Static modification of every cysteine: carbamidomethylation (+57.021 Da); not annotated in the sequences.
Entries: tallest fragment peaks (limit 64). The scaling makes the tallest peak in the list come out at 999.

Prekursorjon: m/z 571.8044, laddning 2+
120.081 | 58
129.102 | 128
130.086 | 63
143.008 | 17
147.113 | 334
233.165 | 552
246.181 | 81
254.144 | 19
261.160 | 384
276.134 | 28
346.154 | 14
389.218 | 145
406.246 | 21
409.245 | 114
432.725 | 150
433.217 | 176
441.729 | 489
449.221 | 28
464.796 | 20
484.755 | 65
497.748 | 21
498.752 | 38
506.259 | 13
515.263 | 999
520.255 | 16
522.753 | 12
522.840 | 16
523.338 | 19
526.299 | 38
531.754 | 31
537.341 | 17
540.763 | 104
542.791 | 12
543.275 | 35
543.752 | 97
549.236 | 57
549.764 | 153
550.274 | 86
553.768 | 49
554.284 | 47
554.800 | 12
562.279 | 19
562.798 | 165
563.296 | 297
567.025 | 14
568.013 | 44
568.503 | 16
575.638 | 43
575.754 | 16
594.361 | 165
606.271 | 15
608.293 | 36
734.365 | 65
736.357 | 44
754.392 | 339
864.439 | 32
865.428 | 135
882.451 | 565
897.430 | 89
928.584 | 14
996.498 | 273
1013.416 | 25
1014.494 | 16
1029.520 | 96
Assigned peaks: 147.11 (y1 +K), 246.18 (y2 +V), 409.25 (y3 +Y), 537.34 (y4 +K), 594.36 (y5 +G), 754.39 (y6 +C), 882.45 (y7 +Q), 441.73 (y7++), 1029.52 (y8 +F), 515.26 (y8++), 261.16 (b2 +IF), 389.22 (b3 +Q), 606.27 (b5 +CG), 734.37 (b6 +K), 897.43 (b7 +Y), 449.22 (b7++), 996.50 (b8 +V), 498.75 (b8++), 129.10 (y1-H2O), 130.09 (y1-NH3), 865.43 (y7-NH3), 433.22 (y7-NH3++), 233.17 (a2), 562.80 (precursor-H2O++), 563.30 (precursor-NH3++), 276.13 (int(FQ)), 346.15 (int(CGK)), 120.08 (imm(F))
Proposed peptide: IFQCGKYVK (prob. 99%)
Theoretical neutral mass: 1141.5954 Da | Matched intensity: 80% | Precursor neutral mass: 1141.594 Da

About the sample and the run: The sample: run type: standard. Fragmentation mode: HCD. Source: synthetic peptides.